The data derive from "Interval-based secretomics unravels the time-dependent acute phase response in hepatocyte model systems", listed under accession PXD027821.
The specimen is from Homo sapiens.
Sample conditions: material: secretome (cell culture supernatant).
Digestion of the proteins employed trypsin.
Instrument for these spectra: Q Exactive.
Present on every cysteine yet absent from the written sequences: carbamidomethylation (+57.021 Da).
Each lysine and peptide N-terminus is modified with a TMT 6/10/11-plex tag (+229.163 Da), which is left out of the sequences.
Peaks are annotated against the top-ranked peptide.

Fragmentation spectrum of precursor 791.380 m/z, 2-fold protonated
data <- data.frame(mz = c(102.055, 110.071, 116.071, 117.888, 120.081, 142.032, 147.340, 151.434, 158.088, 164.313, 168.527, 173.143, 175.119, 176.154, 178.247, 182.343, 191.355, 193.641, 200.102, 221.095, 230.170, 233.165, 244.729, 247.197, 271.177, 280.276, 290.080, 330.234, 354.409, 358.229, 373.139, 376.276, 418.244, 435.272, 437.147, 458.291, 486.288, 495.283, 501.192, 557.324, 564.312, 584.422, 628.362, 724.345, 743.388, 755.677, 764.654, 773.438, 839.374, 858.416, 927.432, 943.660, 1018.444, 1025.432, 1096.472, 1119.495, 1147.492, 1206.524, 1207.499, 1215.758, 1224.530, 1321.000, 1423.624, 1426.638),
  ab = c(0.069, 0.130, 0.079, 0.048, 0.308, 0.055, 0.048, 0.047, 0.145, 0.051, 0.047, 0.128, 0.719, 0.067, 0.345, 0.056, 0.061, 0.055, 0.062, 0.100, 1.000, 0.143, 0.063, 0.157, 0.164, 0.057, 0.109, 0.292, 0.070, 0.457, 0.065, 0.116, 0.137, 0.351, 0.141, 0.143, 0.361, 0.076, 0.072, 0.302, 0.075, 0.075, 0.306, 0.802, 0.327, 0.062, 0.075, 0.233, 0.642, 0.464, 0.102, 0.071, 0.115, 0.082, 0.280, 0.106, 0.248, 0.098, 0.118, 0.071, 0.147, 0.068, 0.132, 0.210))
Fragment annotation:
cleaved tag 230.170
y5 724.345
y1 175.119
y6 839.374
b6 858.416
b1 358.229
b2 486.288
y3 435.272
b5 743.388
imm(F) 120.081
b4 628.362
b3 557.324
a1 330.234
y9 1096.472
b8 1147.492
y2-NH3 271.177
y10 1224.530
a2 458.291
CEF internal 437.147
y3-NH3 418.244
y10-NH3 1207.499
b7 1018.444
CE internal 290.080
a8 1119.495
y10-H2O 1206.524
y8 1025.432
y4 564.312
imm(E) 102.055
AADD internal 373.139
QA internal 200.102
ID: QQAADDCEFLR
How sure: near certain, 99%
Mods: only the fixed ones; Formula: C63[13C]4H105N18[15N]O23S; Bonds covered: 9 of 10; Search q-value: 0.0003; Protein match: Huntingtin-interacting protein 1 (HIP1, O00291); Taxon: Homo sapiens; Observed mass: 1580.745 Da; Residues the ladder does not order: F9-L10